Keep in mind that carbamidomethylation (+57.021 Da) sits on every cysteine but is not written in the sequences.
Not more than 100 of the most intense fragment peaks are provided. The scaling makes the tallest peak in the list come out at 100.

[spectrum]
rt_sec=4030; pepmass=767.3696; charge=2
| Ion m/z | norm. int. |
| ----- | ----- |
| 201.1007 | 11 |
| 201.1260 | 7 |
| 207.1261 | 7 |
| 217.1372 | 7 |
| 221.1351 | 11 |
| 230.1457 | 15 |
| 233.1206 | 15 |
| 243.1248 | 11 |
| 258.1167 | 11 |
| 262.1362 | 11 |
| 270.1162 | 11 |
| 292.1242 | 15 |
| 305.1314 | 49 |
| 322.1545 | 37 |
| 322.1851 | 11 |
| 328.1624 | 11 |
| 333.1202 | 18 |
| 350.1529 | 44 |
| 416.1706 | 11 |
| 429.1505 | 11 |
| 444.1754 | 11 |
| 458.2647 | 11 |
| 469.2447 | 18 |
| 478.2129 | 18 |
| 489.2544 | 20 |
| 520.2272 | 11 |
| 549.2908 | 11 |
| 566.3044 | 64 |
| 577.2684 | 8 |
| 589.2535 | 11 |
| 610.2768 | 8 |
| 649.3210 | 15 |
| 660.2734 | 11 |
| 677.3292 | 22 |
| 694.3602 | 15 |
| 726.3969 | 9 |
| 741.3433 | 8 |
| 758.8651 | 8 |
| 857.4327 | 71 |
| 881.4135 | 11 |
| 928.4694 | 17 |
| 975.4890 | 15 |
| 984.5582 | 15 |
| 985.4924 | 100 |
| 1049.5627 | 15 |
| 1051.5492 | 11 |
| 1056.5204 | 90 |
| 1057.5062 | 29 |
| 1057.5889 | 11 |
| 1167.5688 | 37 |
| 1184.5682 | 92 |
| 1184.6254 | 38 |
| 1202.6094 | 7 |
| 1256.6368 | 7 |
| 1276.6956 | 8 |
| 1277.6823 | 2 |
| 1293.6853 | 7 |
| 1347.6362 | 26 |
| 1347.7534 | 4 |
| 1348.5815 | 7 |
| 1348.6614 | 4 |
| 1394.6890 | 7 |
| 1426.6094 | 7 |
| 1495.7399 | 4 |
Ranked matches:
1. WYQAGAYQPFFR 0.99
Calculated mass: 1532.7201 Da | Precursor error: +3.0 ppm | Matched intensity: 56% | Neutral mass: 1532.725 Da | Stretches of unproven order: F11-R12
What each peak is: {"322.1851": "y2", "469.2447": "y3", "566.3044": "y4", "694.3602": "y5", "857.4327": "y6", "928.4694": "y7", "985.4924": "y8", "1056.5204": "y9", "1184.5682": "y10", "1347.6362": "y11", "350.1529": "b2", "478.2129": "b3", "549.2908": "y4-17", "677.3292": "y5-17", "1167.5688": "y10-17", "660.2734": "b6-17", "322.1545": "a2", "758.8651": "p-17^2+", "328.1624": "int QAGA"}

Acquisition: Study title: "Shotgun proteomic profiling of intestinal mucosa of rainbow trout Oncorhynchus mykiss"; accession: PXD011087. The sample originates from Oncorhynchus mykiss. Sample details: material: posterior intestinal mucosa; treatment: Yersinia ruckeri biotype 2 (A7959-11) bath exposure; time: 3 days post exposure; extract: FASP tryptic digest. Enzymatic digestion was performed using trypsin. Mass spectrometer: TripleTOF 5600.